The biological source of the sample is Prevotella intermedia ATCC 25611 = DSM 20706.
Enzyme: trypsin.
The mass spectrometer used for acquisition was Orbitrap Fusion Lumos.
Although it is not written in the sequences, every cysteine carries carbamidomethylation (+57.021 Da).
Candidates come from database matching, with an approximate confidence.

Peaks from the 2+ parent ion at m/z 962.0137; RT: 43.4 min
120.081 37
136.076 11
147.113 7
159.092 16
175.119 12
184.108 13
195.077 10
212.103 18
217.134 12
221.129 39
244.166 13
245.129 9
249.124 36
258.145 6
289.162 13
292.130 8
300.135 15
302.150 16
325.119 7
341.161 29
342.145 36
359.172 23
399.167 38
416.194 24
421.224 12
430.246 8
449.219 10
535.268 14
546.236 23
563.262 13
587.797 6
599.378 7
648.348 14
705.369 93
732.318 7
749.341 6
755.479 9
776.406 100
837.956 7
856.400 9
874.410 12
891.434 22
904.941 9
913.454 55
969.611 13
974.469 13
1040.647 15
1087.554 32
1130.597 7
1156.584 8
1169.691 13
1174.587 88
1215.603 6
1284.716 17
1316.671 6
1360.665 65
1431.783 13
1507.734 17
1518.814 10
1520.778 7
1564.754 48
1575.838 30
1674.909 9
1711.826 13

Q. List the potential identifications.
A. TFVGSFDEATIRPLIEK
Est. probability: 99%
Other possibilities: none found

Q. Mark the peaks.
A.
- imm F, 120.081
- y1, 147.113
- a2, 221.129
- b2, 249.124
- y2-H2O, 258.145
- internal-GSF, 292.130
- y5, 599.378
- y6, 755.479
- y15^2+, 837.956
- y8, 969.611
- y9, 1040.647
- y10, 1169.691
- y11, 1284.716
- y12, 1431.783
- y13, 1518.814
- y14, 1575.838
- y15, 1674.909

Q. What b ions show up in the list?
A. b2.

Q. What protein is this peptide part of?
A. Peptidase M16 (CUC04_10990, A0A2G9IDH9), residues 712 to 728 (shared; other genes: 13).

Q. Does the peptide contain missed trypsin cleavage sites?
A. None.